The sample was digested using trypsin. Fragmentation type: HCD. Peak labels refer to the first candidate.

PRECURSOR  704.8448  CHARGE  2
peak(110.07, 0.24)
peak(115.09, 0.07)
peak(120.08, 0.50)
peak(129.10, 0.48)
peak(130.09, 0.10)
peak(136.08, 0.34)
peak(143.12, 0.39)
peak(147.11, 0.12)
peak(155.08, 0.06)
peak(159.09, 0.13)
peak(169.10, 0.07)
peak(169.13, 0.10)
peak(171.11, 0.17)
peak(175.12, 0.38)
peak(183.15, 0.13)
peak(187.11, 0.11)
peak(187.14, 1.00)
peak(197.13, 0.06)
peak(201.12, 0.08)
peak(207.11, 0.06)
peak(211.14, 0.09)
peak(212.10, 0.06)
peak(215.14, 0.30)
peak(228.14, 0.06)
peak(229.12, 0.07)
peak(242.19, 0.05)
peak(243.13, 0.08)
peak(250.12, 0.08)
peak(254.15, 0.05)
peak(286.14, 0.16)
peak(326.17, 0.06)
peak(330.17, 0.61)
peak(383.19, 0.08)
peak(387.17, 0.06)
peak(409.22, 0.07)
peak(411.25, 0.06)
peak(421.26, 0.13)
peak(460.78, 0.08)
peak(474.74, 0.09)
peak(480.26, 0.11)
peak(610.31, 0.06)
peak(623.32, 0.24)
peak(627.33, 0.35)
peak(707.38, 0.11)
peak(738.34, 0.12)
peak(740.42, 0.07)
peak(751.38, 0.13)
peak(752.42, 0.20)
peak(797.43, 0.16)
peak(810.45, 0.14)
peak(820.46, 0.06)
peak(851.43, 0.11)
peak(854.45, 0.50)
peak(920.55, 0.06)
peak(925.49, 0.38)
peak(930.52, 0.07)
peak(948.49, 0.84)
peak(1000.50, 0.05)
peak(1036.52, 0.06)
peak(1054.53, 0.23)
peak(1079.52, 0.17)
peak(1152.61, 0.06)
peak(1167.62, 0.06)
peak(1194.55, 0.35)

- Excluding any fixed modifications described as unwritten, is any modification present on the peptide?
  No, none.

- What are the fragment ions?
  120.08 -> imm(F); 175.12 -> y1; 183.15 -> internal PL-CO; 187.14 -> a2; 197.13 -> b2-H2O; 201.12 -> internal ID-CO; 211.14 -> internal PL; 215.14 -> b2; 229.12 -> internal ID; 326.17 -> internal PLD; 330.17 -> b3; 421.26 -> y3; 474.74 -> y8(2+); 623.32 -> y5; 738.34 -> y6; 851.43 -> y7; 948.49 -> y8; 1079.52 -> y9; 1194.55 -> y10

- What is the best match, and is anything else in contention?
  TIDMPLDSDVFR - 99%
Probably co-isolated: LKPIGDAGPVIEAGGIFAYAR, 3+, precursor 705.73. Ions: 242.19 -> b2; 409.22 -> y3; 480.26 -> y4; 627.33 -> y5; 740.42 -> y6; 797.43 -> y7; 854.45 -> y8; 925.49 -> y9; 1054.53 -> y10; 1167.62 -> y11